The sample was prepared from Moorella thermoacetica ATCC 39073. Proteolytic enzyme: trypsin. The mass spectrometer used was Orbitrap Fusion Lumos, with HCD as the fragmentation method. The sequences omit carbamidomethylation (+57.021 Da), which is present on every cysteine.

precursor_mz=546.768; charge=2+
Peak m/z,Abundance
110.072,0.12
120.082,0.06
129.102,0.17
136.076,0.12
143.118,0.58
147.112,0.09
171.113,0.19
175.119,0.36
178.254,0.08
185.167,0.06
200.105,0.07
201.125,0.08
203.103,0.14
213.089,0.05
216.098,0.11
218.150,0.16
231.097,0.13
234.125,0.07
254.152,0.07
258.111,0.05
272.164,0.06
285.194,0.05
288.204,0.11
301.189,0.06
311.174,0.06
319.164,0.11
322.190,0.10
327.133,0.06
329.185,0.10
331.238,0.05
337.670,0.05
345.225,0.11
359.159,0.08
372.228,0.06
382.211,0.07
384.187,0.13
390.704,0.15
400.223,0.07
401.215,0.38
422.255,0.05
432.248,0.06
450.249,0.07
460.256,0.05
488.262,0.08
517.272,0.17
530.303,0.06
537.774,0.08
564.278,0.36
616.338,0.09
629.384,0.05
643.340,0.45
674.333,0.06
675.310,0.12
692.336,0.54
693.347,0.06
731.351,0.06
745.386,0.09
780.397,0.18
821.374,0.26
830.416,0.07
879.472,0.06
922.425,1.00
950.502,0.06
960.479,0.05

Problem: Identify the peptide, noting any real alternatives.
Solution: AVTEQYPER (confidence 99%)

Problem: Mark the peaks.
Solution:
m/z 175.119: y1
m/z 401.215: y3
m/z 564.278: y4
m/z 821.374: y6
m/z 922.425: y7
m/z 171.113: b2
m/z 272.164: b3
m/z 384.187: y3-NH3
m/z 674.333: y5-H2O
m/z 337.670: y5-H2O++
m/z 254.152: b3-H2O
m/z 143.118: a2
m/z 201.125: internal VT
m/z 203.103: internal TE-CO
m/z 213.089: internal TE-H2O
m/z 231.097: internal TE
m/z 359.159: internal TEQ
m/z 136.076: imm. Y

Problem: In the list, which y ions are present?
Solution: y1, y3, y4, y6 and y7.

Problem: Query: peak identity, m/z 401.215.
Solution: m/z 401.215 is labelled y3, which refers to the last 3 residues (PER), charge 1+.

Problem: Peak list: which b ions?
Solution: b2 and b3.

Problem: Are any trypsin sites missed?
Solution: No site was missed.